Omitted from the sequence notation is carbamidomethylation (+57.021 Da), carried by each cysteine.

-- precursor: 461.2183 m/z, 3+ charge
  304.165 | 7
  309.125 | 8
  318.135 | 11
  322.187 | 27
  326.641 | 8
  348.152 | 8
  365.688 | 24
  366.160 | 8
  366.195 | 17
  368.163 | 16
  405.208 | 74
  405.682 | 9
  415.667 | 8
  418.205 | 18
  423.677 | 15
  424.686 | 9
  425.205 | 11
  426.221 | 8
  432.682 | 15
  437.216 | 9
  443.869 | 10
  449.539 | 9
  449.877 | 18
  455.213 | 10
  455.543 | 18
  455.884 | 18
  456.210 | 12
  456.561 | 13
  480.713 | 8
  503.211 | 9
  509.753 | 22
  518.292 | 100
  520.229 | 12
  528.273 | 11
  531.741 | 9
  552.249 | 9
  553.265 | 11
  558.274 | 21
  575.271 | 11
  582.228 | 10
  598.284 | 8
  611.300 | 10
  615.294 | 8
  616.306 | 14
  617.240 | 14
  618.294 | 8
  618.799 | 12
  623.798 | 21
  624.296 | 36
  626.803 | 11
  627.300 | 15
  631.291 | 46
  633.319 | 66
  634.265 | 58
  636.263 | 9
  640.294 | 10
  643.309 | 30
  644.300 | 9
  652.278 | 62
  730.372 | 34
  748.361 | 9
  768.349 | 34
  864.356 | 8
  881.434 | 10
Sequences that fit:
1. EHRDNPDLTER, 99%
Modified residues: none; Molecular formula: C55H88N20O22; Calculated monoisotopic mass: 1380.6382 Da; Explained intensity: 51%; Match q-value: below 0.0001
Ion assignments: b5++ = 326.641, y6++ = 365.688, b6-H2O++ = 366.160, y3 = 405.208, y10+++ = 418.205, b7-H2O++ = 423.677, b7++ = 432.682, prec-H2O+++ = 455.213, prec-NH3+++ = 455.543, b8-NH3++ = 480.713, y4 = 518.292, b4-H2O = 520.229, y9++ = 558.274, y10-NH3++ = 618.294, y10-NH3++ 13C = 618.799, y10++ = 626.803, y10++ 13C = 627.300, y5 = 633.319, b5-H2O = 634.265, b5 = 652.278, y6 = 730.372, b7 = 864.356

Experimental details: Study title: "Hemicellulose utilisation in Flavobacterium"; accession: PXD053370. Origin (species): Flavobacterium sp. F52. Conditions of this sample: strain: DSM2064 (UW101); material: whole cells; medium: minimal A medium with xyloglucan. Cleaved with trypsin. The peptides were measured on Orbitrap Fusion.